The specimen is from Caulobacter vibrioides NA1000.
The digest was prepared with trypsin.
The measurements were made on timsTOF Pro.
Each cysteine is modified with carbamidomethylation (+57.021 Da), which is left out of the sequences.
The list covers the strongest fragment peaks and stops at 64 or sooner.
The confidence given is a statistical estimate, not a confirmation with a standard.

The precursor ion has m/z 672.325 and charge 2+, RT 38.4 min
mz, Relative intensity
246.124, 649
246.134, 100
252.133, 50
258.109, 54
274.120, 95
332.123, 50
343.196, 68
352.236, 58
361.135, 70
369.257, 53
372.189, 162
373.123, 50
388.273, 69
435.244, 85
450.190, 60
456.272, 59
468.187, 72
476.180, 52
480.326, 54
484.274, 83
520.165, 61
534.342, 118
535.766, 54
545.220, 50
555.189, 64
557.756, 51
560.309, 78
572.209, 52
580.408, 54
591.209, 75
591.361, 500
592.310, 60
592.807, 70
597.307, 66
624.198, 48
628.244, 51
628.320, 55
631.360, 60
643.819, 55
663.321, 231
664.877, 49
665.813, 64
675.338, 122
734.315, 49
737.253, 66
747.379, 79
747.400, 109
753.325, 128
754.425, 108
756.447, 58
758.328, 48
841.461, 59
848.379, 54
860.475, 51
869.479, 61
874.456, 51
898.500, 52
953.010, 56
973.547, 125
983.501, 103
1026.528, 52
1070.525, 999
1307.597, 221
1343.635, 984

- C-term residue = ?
  R (arginine).

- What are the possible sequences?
  CLSDNYGFLVR
Match confidence: 0.99
Other candidates: none

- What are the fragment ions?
  1070.525 -> y9; 1343.635 -> p; 246.124 -> a2; 591.361 -> y5; 663.321 -> p-H2O++; 534.342 -> y4; 754.425 -> y6; 983.501 -> y8; 274.120 -> b2; 592.807 -> y10++ 13C; 592.310 -> y10++; 535.766 -> y9++; 476.180 -> b4; 572.209 -> b5-H2O